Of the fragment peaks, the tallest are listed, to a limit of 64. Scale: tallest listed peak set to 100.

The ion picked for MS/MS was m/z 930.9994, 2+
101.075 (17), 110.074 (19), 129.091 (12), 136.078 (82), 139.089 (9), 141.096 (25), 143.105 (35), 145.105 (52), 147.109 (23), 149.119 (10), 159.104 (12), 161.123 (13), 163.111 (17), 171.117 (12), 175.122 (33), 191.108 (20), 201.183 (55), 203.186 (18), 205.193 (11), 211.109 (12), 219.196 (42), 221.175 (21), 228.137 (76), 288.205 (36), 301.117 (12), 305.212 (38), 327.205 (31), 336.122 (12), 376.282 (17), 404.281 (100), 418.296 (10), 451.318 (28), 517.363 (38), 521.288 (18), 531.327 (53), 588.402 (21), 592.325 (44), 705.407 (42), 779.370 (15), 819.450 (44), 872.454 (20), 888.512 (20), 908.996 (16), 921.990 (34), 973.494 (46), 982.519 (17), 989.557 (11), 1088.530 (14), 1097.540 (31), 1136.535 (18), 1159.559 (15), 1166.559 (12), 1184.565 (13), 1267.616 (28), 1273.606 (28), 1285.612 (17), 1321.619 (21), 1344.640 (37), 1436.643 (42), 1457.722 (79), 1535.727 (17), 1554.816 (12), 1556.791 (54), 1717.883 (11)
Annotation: y1 at 175.122 | int. NAD at 301.117 | tag ion at 305.212 | a1 at 376.282 | b1 at 404.281 | b2 at 517.363 | y5 at 531.327 | b3 at 588.402 | y8 at 872.454 | b6 at 888.512 | p-18^2 at 921.990 | y9 at 973.494 | b7 at 989.557 | y10 at 1088.530 | y11 at 1159.559 | y12 at 1273.606 | y13 at 1344.640 | y14 at 1457.722
Peptide candidates: {"[+304.2054]-VLANADTPEDAITAR": 0.99}
Formula: C72[13C]7H133N22[15N]O28
Monoisotopic mass: 1859.9896 Da
Precursor mass error: -2.9 ppm
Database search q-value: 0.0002
Precursor neutral mass: 1859.984 Da

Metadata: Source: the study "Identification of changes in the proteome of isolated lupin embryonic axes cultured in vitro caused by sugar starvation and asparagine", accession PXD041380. Organisms in this study: Lupinus albus and Lupinus mutabilis. The study asks how sugar starvation and asparagine feeding change the proteome of lupin embryonic axes, with a focus on lipid breakdown, peroxisomes and autophagy. Embryonic axes of white lupin and Andean lupin were isolated from imbibed seeds and cultured for 96 h in the dark on Heller medium with or without 60 mM sucrose, each with or without 35 mM asparagine. Proteins were compared by multiplexed iTRAQ labelling in three independent experiments. The sample: material: embryonic axes; time: 96 h in vitro culture; medium: Heller medium. Protein cleavage by trypsin. The mass spectrometer used for acquisition was Q Exactive.